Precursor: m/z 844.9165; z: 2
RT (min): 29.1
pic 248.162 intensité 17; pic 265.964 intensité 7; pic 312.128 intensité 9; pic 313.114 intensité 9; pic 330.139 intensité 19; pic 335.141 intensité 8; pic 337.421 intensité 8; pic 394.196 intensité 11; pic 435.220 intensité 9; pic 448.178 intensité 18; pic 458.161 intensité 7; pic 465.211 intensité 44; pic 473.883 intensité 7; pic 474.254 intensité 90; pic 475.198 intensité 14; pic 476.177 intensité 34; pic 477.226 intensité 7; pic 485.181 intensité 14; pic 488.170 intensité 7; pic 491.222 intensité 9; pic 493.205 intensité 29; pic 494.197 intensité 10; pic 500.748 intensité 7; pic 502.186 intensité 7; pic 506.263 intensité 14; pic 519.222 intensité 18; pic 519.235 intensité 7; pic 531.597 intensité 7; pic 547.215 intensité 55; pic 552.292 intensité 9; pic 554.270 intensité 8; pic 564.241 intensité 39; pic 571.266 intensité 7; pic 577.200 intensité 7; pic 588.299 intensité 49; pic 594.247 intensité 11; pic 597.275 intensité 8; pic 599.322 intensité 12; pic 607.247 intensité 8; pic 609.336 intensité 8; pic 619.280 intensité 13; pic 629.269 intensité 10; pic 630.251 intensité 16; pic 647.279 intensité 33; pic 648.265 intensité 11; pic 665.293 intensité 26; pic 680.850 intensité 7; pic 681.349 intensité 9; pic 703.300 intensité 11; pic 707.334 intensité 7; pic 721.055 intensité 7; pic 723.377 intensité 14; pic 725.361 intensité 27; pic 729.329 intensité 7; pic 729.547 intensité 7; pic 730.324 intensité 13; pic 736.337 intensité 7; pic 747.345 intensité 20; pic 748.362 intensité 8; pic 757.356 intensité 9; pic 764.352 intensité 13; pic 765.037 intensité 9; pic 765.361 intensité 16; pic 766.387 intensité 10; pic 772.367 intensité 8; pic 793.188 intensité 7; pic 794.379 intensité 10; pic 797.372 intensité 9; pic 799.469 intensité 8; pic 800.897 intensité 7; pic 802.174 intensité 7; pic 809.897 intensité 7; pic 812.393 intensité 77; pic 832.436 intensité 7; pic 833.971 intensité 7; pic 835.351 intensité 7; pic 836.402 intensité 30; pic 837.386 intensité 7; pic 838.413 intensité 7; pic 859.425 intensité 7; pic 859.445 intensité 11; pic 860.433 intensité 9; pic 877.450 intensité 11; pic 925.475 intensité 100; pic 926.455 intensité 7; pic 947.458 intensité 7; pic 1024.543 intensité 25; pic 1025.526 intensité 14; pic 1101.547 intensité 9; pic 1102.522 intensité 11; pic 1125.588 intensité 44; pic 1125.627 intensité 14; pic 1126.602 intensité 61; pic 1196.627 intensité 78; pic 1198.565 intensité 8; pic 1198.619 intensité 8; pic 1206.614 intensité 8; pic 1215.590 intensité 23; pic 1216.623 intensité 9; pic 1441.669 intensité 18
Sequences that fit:
1. ASGNYATVISHNPETK, probability 99%
Modified residues: none
Theoretical neutral mass: 1687.8166 Da
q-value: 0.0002
Taxon: Homo sapiens
Precursor neutral mass: 1687.818 Da
Order not shown by the fragments: A1-N4, P13-E14, T15-K16
Labelled peaks:
248.16	y2
312.13	b4-H2O
313.11	b4-NH3
330.14	b4
465.21	a5
474.25	y4
475.20	b5-H2O
476.18	b5-NH3
493.21	b5
547.22	b6-NH3
564.24	b6
571.27	y5-NH3
588.30	y5
647.28	b7-H2O
648.27	b7-NH3
665.29	b7
725.36	y6
747.35	b8-NH3
757.36	y14-NH3 2+
764.35	b8
794.38	y7-H2O
800.90	y15-NH3 2+
812.39	y7
836.40	p-NH3 2+
859.43	b9-H2O
877.45	b9
925.48	y8
947.46	b10-NH3
1024.54	y9
1101.55	b11
1125.59	y10
1196.63	y11
1198.57	b12-NH3
1215.59	b12
1441.67	b14

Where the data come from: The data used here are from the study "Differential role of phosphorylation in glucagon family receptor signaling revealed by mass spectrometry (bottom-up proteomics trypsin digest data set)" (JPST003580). The sample was sourced from Homo sapiens. The study asks which C-terminal tail residues of glucagon-family class B1 GPCRs (GCGR, GIPR, GLP-1R) become phosphorylated after agonist stimulation. In this bottom-up dataset, HEK293-derived cells transiently expressing FLAG-tagged GCGR or GIPR were stimulated for 10 min with 1 µM native peptide agonist or DMSO vehicle. In a further GCGR experiment, cells were treated with a biotinylated agonist or antagonist and the receptor was enriched on streptavidin. Receptors were immunoprecipitated or enriched and digested with trypsin for phosphopeptide quantification. Conditions of this sample: strain: FreeStyle 293-F; material: cells; treatment: biotinylated GCGR antagonist; dose: 1 µM; time: 10 min. enzyme=trypsin.